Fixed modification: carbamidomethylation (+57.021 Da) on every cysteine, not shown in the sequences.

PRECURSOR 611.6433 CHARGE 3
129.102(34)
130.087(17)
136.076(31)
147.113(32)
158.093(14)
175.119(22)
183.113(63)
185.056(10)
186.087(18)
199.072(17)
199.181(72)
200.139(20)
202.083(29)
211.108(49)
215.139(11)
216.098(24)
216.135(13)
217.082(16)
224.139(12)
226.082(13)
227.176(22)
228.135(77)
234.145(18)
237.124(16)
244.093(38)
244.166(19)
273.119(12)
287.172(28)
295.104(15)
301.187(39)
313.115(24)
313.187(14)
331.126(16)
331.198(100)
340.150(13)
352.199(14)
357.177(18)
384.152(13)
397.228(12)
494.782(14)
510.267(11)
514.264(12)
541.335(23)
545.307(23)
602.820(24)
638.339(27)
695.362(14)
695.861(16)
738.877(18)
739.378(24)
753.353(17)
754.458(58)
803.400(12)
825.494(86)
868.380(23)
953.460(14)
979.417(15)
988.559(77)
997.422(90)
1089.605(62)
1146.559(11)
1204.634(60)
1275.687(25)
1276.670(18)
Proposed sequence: LNESNADTYAGRPLPSK
Chance of being right: 0.99
Competing matches: n/a
Precursor error: +0.9 ppm | Intensity explained: 66% | Backbone bonds with an ion: 13 of 16 | Measured neutral mass: 1831.908 Da | Residues the ladder does not order: L1-N2, G11-R12, P13-L14
Fragment assignments:
- y1-H2O+, 129.102
- y1-NH3+, 130.087
- Y immonium, 136.076
- y1+, 147.113
- internal NA-CO, 158.093
- internal NA, 186.087
- internal ES-H2O, 199.072
- a2+, 200.139
- internal SN, 202.083
- b2-NH3+, 211.108
- internal NE-CO, 216.098
- y2-H2O+, 216.135
- internal ES, 217.082
- internal NE-H2O, 226.082
- b2+, 228.135
- y2+, 234.145
- internal NE, 244.093
- internal SNA, 273.119
- internal NES-H2O, 313.115
- y3-H2O+, 313.187
- internal NES, 331.126
- y3+, 331.198
- b3-NH3+, 340.150
- b3+, 357.177
- y9++, 494.782
- y5+, 541.335
- y10++, 545.307
- y11++, 602.820
- y12++, 638.339
- y13++, 695.362
- y13++ 13C, 695.861
- y14++, 738.877
- y14++ 13C, 739.378
- y7+, 754.458
- y15++, 803.400
- y8+, 825.494
- y9+, 988.559
- y10+, 1089.605
- y11+, 1204.634

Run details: Material from Homo sapiens was analysed. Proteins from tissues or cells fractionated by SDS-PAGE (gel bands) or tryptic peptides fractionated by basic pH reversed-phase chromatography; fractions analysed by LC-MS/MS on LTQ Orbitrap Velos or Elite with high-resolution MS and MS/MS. Recorded for this sample: clinical group: histologically normal; time: adult; material: CD4+ T cells; extract: basic reversed-phase peptide fractionation; method: basic reversed-phase fractionation, LTQ Orbitrap Elite; fraction: 19. Note that fragmentation was by HCD.